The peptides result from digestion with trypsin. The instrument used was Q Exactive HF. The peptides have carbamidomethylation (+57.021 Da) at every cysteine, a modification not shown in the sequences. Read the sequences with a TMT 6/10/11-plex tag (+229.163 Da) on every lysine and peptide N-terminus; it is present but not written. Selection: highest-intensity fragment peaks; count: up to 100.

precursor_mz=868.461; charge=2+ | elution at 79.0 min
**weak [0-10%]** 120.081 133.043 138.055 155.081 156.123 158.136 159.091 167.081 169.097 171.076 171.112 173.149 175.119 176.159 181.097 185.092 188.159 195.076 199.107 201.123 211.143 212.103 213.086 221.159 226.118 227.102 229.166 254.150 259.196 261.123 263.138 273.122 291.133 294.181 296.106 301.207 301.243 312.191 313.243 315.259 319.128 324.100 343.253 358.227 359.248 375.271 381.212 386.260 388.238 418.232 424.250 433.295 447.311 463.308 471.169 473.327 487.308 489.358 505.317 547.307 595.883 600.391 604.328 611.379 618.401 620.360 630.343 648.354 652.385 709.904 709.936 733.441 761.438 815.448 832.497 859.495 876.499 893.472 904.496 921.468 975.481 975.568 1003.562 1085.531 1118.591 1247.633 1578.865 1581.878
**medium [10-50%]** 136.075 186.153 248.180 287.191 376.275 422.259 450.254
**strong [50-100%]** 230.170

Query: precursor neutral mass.
By the relation M = (m/z − 1.00728) × 2, M is 1734.907 Da.

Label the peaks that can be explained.
120.08: imm(F), 133.04: imm(C(cam)), 136.08: imm(Y), 230.17: intact tag, 259.20: a1, 287.19: b1, 294.18: internal PTI-H2O, 312.19: internal PTI, 359.25: y1-NH3, 376.28: y1, 422.26: a2, 450.25: b2, 471.17: internal CYF, 487.31: y2-H2O, 505.32: y2, 547.31: b3, 620.36: a4, 630.34: b4-H2O, 648.35: b4, 652.39: y3, 733.44: a5, 761.44: b5, 815.45: y4, 893.47: a6, 921.47: b6, 975.48: y5

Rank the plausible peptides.
1) GYPTICYFEK - very strong, 99%

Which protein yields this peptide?
Protein disulfide-isomerase A5 (Pdia5, Q921X9), residues 224 to 233.

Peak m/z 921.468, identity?
The signal at m/z 921.468 corresponds to b6, namely the first 6 residues (GYPTIC), charge 1+.

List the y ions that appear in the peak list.
y1, y2, y3, y4 and y5.

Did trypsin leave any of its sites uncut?
No.